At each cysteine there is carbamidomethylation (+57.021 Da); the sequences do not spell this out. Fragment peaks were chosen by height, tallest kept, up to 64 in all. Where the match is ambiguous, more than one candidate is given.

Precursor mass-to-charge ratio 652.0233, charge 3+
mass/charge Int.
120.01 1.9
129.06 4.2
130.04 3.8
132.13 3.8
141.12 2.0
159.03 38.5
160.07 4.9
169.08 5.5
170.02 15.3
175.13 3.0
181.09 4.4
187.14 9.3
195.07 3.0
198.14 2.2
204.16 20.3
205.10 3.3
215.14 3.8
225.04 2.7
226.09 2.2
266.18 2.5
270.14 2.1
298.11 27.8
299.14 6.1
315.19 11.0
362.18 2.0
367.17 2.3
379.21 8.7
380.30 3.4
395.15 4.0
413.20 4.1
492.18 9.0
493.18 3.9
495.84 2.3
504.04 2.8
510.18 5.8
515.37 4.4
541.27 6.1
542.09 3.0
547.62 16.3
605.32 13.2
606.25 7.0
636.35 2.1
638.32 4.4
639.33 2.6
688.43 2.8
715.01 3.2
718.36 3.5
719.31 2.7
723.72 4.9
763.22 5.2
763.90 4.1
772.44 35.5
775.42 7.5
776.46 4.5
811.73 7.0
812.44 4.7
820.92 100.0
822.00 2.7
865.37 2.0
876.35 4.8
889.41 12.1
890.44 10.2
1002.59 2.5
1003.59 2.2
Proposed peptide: WQPPAEDKINGILLGFR
Est. probability: 99%
Close rivals: none
Modifications: none | Chemical formula: C91H140N24O24 | Calculated mass: 1953.0472 Da | Error: +0.4 ppm | Backbone bonds with an ion: 9 of 16 | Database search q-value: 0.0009
Ion assignments: 820.92 is y15^2 | 159.03 is imm. W | 298.11 is b2-NH3 | 547.62 is y15^3 | 605.32 is y5 | 889.41 is y8 | 315.19 is b2 | 492.18 is y4 | 379.21 is y3 | 775.42 is y7 | 606.25 is y5 isotope | 776.46 is y7 isotope | 395.15 is b3-NH3 | 493.18 is y4 isotope | 718.36 is y6 | 175.13 is y1 | 1002.59 is y9 | 120.01 is imm. F

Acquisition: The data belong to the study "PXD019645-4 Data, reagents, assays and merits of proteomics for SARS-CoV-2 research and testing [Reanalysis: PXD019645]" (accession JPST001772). The proteins underwent trypsin digestion. The peptides were measured on Orbitrap Fusion Lumos. Fragment tolerance: 0.5 m/z.